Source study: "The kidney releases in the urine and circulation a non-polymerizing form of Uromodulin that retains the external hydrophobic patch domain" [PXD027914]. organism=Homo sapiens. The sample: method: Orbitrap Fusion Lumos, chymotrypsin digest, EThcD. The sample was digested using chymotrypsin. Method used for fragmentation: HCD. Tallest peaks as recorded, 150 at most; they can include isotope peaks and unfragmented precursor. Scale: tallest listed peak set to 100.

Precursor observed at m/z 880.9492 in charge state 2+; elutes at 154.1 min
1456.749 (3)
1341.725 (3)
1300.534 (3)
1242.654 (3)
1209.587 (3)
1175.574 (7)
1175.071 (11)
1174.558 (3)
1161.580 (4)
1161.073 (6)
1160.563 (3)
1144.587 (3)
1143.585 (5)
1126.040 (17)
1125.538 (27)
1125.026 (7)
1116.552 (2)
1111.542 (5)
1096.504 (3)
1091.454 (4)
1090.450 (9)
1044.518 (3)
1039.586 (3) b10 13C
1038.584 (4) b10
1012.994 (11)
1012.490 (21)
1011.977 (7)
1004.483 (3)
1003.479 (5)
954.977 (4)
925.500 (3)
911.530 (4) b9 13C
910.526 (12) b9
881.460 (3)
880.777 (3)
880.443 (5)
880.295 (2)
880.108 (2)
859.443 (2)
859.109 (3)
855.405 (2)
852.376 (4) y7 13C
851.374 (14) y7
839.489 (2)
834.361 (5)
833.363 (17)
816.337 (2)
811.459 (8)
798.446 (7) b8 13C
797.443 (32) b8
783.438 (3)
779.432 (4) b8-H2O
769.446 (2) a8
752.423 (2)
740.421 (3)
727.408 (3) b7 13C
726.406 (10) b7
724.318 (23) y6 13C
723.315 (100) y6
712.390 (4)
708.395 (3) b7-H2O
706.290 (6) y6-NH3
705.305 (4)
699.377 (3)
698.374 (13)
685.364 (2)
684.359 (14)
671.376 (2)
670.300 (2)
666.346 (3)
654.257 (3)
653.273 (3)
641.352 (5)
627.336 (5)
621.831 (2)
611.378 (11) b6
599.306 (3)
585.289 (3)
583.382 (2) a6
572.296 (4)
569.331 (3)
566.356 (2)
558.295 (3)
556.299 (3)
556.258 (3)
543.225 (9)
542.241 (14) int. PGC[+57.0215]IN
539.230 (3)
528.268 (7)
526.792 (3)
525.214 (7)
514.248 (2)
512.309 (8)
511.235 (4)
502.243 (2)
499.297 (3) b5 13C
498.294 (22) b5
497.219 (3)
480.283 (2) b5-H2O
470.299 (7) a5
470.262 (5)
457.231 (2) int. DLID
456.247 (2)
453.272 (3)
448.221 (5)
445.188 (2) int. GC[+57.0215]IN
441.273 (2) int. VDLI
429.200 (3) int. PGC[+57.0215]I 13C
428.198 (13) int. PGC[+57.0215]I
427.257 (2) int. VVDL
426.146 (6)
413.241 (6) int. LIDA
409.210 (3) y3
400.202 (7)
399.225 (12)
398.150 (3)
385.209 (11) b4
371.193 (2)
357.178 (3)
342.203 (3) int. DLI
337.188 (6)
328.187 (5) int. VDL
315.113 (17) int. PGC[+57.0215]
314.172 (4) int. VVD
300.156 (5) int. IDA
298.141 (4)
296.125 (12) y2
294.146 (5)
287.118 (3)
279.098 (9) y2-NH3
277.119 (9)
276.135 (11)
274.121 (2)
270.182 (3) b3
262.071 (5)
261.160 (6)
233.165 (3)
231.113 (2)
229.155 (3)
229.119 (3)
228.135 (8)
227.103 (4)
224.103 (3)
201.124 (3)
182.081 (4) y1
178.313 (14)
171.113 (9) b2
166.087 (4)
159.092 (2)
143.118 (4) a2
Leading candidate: AVVDLIDAIQPGC[+57.0215]INY (almost certain, 99%)
Chemical formula: C78H125N19O25S
Calculated monoisotopic mass: 1759.8815 Da
Mass error: +1.3 ppm
Cleavages seen: 12 of 15
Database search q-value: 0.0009
Protein match: Plastin-3 (PLS3, P13797)
Position in protein: 554-569
Organism: Homo sapiens